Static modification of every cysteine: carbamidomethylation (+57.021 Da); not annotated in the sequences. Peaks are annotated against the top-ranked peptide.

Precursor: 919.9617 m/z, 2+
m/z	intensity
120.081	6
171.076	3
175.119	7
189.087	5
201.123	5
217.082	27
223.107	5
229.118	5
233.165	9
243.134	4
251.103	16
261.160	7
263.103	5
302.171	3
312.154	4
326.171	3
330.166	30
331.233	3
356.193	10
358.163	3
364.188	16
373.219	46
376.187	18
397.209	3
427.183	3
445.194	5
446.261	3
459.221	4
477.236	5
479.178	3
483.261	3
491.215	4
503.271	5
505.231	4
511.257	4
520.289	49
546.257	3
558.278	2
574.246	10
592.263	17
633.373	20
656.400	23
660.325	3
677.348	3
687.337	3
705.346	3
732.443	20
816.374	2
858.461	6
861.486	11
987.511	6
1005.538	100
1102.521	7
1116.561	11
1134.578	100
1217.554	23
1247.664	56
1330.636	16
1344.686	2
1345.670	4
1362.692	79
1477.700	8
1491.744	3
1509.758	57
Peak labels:
- y1+, 175.12
- y3+, 373.22
- y4+, 520.29
- y5+, 633.37
- y6+, 732.44
- y7+, 861.49
- y9+, 1005.54
- y9++, 503.27
- y10+, 1134.58
- y11+, 1247.66
- y12+, 1362.69
- y13+, 1509.76
- b2+, 217.08
- b3+, 330.17
- b4+, 477.24
- b5+, 592.26
- b6+, 705.35
- y3-NH3+, 356.19
- y10-H2O+, 1116.56
- y12-H2O+, 1344.69
- y12-NH3+, 1345.67
- y13-H2O+, 1491.74
- b3-H2O+, 312.15
- b4-H2O+, 459.22
- b5-H2O+, 574.25
- b6-H2O+, 687.34
- b7-H2O+, 816.37
- a2+, 189.09
- a3+, 302.17
- a6+, 677.35
- internal DI-CO, 201.12
- internal DI, 229.12
- internal IF-CO, 233.17
- internal LE, 243.13
- internal IF, 261.16
- internal FD, 263.10
- internal DLE, 358.16
- internal DIF, 376.19
- internal DLES, 445.19
- internal DIFD, 491.22
- internal FDLE, 505.23
- immonium F, 120.08
Rank 1: TDIFDLESGEVIFPTR (0.99)
Molecular formula: C83H127N19O28
Precursor error: -0.5 ppm
Backbone bonds with an ion: 12 of 15
Protein's organism: Trichoplusia ni

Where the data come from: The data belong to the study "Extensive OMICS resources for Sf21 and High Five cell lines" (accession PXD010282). Organisms in this study: Spodoptera frugiperda and Trichoplusia ni. Recorded for this sample: strain: High Five; material: cells; extract: tryptic peptides, high pH reversed-phase prefractionated; method: MaxQuant Andromeda peak list, HCD FTMS. Proteolytic enzyme: trypsin. These are deconvoluted peaks, so an ion of higher charge, the precursor included, can appear at its 1+ m/z.